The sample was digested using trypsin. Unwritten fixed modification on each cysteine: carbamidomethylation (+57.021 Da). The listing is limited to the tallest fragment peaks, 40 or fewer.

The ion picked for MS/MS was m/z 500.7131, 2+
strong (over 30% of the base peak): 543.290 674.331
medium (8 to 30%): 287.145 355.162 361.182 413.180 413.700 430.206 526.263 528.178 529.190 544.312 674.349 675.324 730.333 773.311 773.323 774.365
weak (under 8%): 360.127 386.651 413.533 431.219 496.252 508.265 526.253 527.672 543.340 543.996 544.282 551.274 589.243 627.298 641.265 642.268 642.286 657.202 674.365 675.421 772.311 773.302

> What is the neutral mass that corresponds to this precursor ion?
999.412 Da = 2 × (m/z − 1.00728).

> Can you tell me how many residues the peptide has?
It contains 8 residues.

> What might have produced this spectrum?
DLMLS[Phospho]GER 0.99

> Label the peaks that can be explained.
361.182 -> y3, 528.178 -> y4, 641.265 -> y5, 772.311 -> y6, 386.651 -> y6^2+, 430.206 -> y4-H3PO4, 543.290 -> y5-H3PO4, 674.331 -> y6-H3PO4

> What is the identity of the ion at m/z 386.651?
m/z: 386.651 | Ion: y6^2+ | Description: the last 6 residues (MLSGER), charge 2+

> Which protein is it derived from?
Breast cancer type 1 susceptibility protein (BRCA1, P38398), residues 749 to 756.

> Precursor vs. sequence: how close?
The error is +2.0 ppm, given a calculated m/z of 500.7121.